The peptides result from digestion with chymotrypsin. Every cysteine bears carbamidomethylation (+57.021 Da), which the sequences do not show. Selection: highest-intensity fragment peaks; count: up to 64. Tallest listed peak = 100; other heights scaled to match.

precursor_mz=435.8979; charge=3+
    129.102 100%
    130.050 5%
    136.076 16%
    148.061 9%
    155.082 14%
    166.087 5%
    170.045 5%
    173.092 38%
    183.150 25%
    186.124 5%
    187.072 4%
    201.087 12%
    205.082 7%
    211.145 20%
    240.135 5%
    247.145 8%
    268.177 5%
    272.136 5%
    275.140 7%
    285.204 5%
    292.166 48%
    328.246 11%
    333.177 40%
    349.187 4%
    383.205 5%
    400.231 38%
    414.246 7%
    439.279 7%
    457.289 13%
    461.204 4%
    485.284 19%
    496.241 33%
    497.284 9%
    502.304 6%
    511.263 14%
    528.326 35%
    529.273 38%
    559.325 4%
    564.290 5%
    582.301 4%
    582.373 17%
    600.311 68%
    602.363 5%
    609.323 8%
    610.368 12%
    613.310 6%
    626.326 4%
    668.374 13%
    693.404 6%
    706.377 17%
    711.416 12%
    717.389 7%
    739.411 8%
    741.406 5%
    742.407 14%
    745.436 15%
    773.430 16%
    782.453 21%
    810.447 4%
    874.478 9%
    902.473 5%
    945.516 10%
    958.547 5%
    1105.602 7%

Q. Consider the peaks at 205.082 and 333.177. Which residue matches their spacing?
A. gap=128.095; residue=lysine (K); residue mass=128.095

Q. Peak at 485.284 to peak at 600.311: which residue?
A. The observed gap, 115.027, agrees with the residue mass of aspartate (D), 115.027.

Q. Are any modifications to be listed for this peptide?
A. No modification to report.

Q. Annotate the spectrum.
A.
130.050	y1-H2O
136.076	immonium Y
148.061	y1
173.092	a2
187.072	y2-H2O
201.087	b2
205.082	y2
333.177	y3
349.187	b6^2
400.231	int KRD
414.246	int EKR
457.289	a4
485.284	b4
496.241	y4
497.284	int KRDP
502.304	int PIYK
529.273	int EKRD
559.325	int PIYKG
582.301	b5-H2O
600.311	b5
609.323	y5
706.377	y6
782.453	a7
810.447	b7
1105.602	y9

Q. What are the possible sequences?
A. AEKRDPIYKGE
Conf.: very high